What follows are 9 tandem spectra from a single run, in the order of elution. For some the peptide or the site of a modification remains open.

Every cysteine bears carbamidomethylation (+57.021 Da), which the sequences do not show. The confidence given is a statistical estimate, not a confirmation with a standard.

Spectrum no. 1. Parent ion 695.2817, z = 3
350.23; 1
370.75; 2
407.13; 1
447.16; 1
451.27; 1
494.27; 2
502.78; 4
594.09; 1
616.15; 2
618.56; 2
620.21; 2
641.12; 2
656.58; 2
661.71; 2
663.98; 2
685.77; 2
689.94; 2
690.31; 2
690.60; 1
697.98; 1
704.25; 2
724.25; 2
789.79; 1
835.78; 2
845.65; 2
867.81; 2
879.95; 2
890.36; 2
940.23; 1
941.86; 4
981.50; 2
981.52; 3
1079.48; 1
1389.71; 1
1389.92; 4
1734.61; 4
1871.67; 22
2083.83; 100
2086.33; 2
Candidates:
* VIHTGEKPY(ph)NCEEY(ph)GK: 90%
Error: +3.5 ppm
Matched intensity: 68%
Backbone bonds with an ion: 5 of 15
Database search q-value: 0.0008
Source protein: Zinc finger protein 430 (ZNF430, Q9H8G1)
Assigned peaks:
2083.83 → precursor
1871.67 → y14
1734.61 → y13
724.25 → y10++
867.81 → y13++
451.27 → b4
447.16 → y3

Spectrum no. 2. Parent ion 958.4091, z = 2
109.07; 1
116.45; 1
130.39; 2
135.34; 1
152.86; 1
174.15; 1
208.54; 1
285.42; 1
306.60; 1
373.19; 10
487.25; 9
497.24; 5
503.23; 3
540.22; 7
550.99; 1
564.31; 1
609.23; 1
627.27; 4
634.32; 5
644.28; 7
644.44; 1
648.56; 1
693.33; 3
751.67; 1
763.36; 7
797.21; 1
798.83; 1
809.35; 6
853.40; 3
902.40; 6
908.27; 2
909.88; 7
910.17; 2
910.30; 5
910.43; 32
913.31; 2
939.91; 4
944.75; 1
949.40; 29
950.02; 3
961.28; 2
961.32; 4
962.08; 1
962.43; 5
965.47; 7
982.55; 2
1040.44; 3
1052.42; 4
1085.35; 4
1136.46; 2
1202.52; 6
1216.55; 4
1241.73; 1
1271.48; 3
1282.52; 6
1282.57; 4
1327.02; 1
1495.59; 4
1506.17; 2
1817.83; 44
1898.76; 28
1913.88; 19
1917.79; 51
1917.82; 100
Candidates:
* HSLNSSS(ph)ASTTEPDFQK: 30%
* HSLNSSSAS(ph)TTEPDFQK: 20%
* HSLNS(ph)SSASTTEPDFQK: 15%
* HSLNSS(ph)SASTTEPDFQK: 15%
* other: 20%
The doubt is over which residue is modified.
Assigned peaks (top candidate):
949.40 → precursor-H2O++
763.36 → y6
965.47 → y8
1282.52 → b12
634.32 → y5
1052.42 → b10
853.40 → b9-H3PO4
1136.46 → b11-NH3

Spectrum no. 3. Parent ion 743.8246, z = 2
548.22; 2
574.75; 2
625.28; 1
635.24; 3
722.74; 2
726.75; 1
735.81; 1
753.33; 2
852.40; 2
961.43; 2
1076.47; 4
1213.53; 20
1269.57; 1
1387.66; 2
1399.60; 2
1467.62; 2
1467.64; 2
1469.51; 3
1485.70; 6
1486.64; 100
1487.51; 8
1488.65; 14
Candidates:
* SWHDVQVSSAY(ph)K: 95%
Error: +3.8 ppm
Matched intensity: 75%
Backbone bonds with an ion: 7 of 11
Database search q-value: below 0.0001
Assigned peaks:
1486.64 → precursor
1213.53 → y10
1076.47 → y9
635.24 → y5
753.33 → b6
852.40 → b7
961.43 → y8
1399.60 → y11
625.28 → b5

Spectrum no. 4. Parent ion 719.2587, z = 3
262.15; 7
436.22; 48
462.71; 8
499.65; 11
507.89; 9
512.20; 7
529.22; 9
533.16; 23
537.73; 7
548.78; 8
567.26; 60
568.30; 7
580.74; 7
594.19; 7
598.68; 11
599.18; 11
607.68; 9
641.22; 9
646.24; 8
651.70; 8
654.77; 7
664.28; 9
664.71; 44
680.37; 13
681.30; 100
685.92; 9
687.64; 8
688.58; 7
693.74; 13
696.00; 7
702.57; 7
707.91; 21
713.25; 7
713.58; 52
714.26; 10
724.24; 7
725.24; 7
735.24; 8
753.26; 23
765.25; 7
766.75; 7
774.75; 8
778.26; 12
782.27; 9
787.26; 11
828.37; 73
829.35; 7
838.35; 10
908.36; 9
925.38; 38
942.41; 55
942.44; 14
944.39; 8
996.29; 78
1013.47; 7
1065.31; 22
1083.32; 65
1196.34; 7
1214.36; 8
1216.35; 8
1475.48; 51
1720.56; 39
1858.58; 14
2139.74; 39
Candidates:
* CSSSSSSSSSSSSSSS(ph)SSSSSR: 15%
* CSSSSSSSSSSSSSSSS(ph)SSSSR: 15%
* CSSSSSSSSSSSSSSSSS(ph)SSSR: 10%
* CSSSSSSSSSSSSSS(ph)SSSSSSR: 5%
* other: 55%
The doubt is over which residue is modified.
Assigned peaks (top candidate):
713.58 → precursor-NH3+++
436.22 → y4
1720.56 → b18
693.74 → y14++
713.25 → precursor-H2O+++
262.15 → y2

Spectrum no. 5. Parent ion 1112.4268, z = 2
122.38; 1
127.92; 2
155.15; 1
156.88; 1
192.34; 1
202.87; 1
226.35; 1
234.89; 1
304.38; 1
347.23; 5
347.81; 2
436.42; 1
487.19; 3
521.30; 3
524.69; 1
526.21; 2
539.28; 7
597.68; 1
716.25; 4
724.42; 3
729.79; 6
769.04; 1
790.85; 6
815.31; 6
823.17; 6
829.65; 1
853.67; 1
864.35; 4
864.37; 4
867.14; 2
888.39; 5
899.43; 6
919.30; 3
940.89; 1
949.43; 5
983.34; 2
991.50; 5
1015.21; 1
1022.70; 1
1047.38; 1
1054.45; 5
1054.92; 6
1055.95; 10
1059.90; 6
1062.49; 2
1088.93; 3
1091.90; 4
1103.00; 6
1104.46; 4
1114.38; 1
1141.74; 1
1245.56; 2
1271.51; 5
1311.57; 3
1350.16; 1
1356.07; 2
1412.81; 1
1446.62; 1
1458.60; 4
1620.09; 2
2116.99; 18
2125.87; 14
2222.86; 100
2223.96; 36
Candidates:
* GQWDCS(ph)VCCVQNESSSLK: 90%
Error: -1.9 ppm
Matched intensity: 8%
Backbone bonds with an ion: 5 of 17
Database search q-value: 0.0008
Source protein: E3 SUMO-protein ligase RanBP2 (RANBP2, P49792)
Assigned peaks:
815.31 → b7-H3PO4
991.50 → y9
347.23 → y3
716.25 → b6-H3PO4
487.19 → b4
1311.57 → y11
521.30 → y5

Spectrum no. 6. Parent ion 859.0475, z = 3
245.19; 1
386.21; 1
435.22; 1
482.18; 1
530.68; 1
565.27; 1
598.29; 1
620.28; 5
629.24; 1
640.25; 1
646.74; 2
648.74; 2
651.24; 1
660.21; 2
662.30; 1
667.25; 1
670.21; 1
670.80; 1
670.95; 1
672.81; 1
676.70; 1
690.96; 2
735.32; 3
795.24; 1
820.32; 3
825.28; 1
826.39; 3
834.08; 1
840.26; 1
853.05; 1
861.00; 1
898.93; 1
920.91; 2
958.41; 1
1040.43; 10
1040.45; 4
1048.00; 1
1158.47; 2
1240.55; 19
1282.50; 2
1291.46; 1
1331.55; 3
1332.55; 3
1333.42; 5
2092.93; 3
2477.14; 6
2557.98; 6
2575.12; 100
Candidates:
* RGTS(ph)PRPPEGGLGY(ph)SQLGDDDLK: 30%
* RGTS(ph)PRPPEGGLGYS(ph)QLGDDDLK: 20%
* other: 50%
The doubt is over which residue is modified.
Assigned peaks (top candidate):
2575.12 → precursor
1040.45 → b9-H2O
826.39 → precursor-H3PO4+++
735.32 → b6
920.91 → y17++
1158.47 → b21++
482.18 → b4
853.05 → precursor-H2O+++
662.30 → y6

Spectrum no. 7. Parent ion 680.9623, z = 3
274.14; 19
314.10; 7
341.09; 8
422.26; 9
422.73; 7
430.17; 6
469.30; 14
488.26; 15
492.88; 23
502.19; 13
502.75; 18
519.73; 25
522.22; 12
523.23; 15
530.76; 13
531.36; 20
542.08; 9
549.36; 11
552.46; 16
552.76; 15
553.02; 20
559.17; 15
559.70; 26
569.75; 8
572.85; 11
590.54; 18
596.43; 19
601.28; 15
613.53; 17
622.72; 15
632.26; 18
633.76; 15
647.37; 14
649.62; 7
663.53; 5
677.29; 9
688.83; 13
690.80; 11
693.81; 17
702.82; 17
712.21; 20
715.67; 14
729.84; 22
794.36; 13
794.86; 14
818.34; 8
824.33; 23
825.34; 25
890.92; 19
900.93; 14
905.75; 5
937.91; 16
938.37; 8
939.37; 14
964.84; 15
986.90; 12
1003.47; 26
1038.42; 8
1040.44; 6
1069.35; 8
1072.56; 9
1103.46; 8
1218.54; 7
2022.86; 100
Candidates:
* Y(ph)PIEHGIITNWDDMEK: 99%
Error: -2.4 ppm
Matched intensity: 21%
Backbone bonds with an ion: 8 of 15
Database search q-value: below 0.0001
Assigned peaks:
1003.47 → b8
729.84 → y12++
890.92 → y15-NH3++
702.82 → b11++
693.81 → b11-H2O++
552.76 → b9++
601.28 → b10-NH3++
794.86 → y13++ 13C
939.37 → b15-NH3++
794.36 → y13++
522.22 → y4
341.09 → b2
1038.42 → y8
1218.54 → b10

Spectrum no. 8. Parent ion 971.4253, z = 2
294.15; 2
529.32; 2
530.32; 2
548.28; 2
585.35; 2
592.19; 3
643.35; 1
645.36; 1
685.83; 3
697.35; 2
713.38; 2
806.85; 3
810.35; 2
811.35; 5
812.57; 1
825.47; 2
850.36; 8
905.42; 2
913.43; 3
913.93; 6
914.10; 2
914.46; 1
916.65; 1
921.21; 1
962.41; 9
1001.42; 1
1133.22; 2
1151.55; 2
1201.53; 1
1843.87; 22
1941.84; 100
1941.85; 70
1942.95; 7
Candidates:
* EISFAY(ph)EVLS(ph)NPEKR: 90%
Error: +2.0 ppm
Matched intensity: 39%
Backbone bonds with an ion: 7 of 14
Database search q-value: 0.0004
Source protein: DnaJ homolog subfamily A member 2 (DNAJA2, O60884)
Assigned peaks:
1941.85 → precursor
962.41 → precursor-H2O++
850.36 → y13++
806.85 → y12++
810.35 → y6
905.42 → y7-H2O
825.47 → y7-H3PO4
1151.55 → y9
529.32 → y4
548.28 → b5
1201.53 → b10-H3PO4
1001.42 → b8-H2O
643.35 → y5

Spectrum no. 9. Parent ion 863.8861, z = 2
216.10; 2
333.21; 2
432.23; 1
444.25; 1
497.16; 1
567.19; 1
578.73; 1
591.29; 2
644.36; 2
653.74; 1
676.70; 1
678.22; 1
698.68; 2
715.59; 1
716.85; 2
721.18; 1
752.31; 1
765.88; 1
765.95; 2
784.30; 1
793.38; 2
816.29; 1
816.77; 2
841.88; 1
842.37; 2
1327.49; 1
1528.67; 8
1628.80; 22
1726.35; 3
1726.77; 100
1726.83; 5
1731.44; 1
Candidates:
* TPS(ph)EADRWLEEVSK: 45%
* T(ph)PSEADRWLEEVSK: 15%
* other: 40%
The doubt is over which residue is modified.
Assigned peaks (top candidate):
1726.77 → precursor
1528.67 → y12
333.21 → y3
591.29 → y5

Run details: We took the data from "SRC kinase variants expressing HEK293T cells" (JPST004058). The sample under study is from Homo sapiens. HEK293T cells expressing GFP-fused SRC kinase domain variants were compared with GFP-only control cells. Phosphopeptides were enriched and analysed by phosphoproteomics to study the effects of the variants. Conditions of this sample: strain: HEK293T; material: cell lysate; extract: TiO2 phosphopeptide enrichment. The digest was prepared with trypsin.